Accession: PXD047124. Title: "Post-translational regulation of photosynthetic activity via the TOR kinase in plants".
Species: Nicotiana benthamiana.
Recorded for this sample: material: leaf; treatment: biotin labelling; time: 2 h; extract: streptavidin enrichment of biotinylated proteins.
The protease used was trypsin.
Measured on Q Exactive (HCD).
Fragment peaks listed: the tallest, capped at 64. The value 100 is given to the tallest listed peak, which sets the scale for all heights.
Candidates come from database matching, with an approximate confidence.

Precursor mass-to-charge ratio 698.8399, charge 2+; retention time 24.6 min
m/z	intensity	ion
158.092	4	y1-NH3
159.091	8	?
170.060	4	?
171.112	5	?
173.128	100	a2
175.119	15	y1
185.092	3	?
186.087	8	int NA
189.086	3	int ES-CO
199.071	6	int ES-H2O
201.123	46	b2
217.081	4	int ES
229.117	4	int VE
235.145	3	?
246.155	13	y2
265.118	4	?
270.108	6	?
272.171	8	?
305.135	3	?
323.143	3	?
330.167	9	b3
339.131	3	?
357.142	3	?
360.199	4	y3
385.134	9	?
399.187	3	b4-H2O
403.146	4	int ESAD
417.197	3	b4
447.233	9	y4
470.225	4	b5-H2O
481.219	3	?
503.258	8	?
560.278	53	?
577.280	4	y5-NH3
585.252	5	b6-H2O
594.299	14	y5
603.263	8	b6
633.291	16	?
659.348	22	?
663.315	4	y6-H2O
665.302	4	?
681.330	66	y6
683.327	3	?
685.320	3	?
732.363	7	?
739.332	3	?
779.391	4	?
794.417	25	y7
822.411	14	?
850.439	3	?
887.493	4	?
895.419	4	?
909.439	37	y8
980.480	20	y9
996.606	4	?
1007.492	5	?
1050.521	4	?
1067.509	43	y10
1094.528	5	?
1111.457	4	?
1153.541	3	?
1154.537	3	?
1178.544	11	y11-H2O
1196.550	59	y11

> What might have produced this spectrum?
TVESADISFSNAR 99%

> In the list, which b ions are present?
b2, b3, b4 and b6.

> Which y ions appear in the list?
y1, y2, y3, y4, y5, y6, y7, y8, y9, y10 and y11.